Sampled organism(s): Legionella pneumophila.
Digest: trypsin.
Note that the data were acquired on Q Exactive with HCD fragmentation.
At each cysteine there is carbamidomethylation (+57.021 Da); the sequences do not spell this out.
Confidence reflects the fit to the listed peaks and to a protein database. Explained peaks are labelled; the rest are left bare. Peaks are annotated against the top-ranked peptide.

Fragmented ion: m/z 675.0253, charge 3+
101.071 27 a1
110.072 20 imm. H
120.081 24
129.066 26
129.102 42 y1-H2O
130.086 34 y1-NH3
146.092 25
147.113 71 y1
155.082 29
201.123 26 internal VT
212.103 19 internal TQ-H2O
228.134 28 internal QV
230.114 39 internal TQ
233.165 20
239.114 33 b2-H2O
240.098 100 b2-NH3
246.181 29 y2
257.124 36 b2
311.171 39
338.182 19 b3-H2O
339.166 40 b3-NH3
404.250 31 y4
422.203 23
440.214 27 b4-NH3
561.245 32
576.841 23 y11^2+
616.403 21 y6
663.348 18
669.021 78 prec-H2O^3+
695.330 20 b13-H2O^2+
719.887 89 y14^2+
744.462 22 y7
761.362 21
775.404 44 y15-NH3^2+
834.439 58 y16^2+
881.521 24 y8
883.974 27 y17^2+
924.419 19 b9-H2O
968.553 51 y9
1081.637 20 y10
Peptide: QQVTQGNDALSHQVISAVK
Confidence: 0.99
Runners-up: none close
Chemical formula: C85H143N27O30
Calculated mass: 2022.0494 Da
Matched intensity: 81%
Cleavages seen: 12 of 18
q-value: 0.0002
Source protein: Putative Fis-like DNA-binding protein (fis_3, A0A128X5S9)
Position in protein: 6-24
Precursor neutral mass: 2022.054 Da
Order not fixed by the main ion series: T4-Q5, G6-D8, V14-I15, S16-A17